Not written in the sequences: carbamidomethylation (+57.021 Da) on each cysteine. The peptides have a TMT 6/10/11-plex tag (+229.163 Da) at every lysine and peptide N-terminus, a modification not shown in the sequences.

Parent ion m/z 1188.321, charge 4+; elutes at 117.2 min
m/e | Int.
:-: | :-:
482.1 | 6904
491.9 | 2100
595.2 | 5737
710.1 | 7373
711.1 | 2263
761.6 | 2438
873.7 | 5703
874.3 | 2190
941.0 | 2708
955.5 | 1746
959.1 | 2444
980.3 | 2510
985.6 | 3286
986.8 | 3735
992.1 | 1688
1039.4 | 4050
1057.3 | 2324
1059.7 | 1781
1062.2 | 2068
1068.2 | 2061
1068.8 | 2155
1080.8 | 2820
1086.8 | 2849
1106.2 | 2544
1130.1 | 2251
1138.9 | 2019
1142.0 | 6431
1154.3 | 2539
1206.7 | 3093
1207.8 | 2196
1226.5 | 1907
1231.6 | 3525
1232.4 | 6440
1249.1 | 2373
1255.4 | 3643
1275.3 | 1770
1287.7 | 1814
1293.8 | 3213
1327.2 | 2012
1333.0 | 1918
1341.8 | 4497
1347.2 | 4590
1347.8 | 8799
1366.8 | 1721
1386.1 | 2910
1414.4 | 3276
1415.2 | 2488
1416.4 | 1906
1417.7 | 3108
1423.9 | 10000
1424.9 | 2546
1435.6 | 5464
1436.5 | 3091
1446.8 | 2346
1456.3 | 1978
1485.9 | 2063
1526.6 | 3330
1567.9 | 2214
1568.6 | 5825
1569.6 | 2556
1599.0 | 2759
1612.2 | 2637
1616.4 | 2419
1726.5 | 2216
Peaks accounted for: 482.1 is y3 | 595.2 is y4 | 710.1 is y5 | 1057.3 is y8 | 1616.4 is y13 | 941.0 is y15++ | 1232.4 is y31+++ | 1142.0 is b19++ | 1435.6 is b24++ | 1567.9 is b26++ | 711.1 is y5 isotope
Proposed sequence: VSDTVVEPYNATLSVHQLVENTDETYSIDN[Deamidated]EALYDICFR [0.50] / VSDTVVEPYN[Deamidated]ATLSVHQLVENTDETYSIDNEALYDICFR [0.25]
Precursor neutral mass: 4749.255 Da

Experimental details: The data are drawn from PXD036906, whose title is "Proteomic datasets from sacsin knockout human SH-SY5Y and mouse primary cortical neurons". The biological source of the sample is Mus musculus. The digest was prepared with trypsin. Fragmentation by CID. MS2 resolution: low (0.5 m/z tolerance).